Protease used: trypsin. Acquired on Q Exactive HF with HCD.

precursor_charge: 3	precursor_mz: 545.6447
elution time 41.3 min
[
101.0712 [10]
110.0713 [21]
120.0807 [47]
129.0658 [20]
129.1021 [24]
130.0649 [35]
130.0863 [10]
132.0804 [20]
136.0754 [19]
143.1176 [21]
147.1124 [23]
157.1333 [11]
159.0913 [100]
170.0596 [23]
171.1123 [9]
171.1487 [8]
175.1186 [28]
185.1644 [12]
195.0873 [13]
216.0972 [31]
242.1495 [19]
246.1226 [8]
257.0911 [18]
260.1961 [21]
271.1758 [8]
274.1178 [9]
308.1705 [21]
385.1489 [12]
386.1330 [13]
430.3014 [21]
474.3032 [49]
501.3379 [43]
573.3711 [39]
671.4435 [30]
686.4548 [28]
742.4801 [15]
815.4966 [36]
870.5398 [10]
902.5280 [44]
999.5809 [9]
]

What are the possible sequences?
TNLGHLEGAAGIAGLLK
Reliability: very high

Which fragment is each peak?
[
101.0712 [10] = ?
110.0713 [21] = immonium H
120.0807 [47] = ?
129.0658 [20] = ?
129.1021 [24] = y_1-H2O
130.0649 [35] = ?
130.0863 [10] = y_1-NH3
132.0804 [20] = ?
136.0754 [19] = ?
143.1176 [21] = ?
147.1124 [23] = y_1
157.1333 [11] = ?
159.0913 [100] = ?
170.0596 [23] = ?
171.1123 [9] = ?
171.1487 [8] = ?
175.1186 [28] = ?
185.1644 [12] = ?
195.0873 [13] = ?
216.0972 [31] = b_2
242.1495 [19] = internal AGI
246.1226 [8] = ?
257.0911 [18] = ?
260.1961 [21] = y_2
271.1758 [8] = ?
274.1178 [9] = ?
308.1705 [21] = internal LGH
385.1489 [12] = ?
386.1330 [13] = ?
430.3014 [21] = y_4
474.3032 [49] = ?
501.3379 [43] = y_5
573.3711 [39] = ?
671.4435 [30] = y_7
686.4548 [28] = ?
742.4801 [15] = y_8
815.4966 [36] = ?
870.5398 [10] = y_10
902.5280 [44] = ?
999.5809 [9] = y_11
]

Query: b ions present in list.
b2.

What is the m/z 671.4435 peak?
mz=671.4435; ion=y_7; description=the last 7 residues (GIAGLLK), charge 1+

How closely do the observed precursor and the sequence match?
The error is -1.8 ppm relative to the theoretical m/z of 545.6457.

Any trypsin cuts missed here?
Zero missed sites.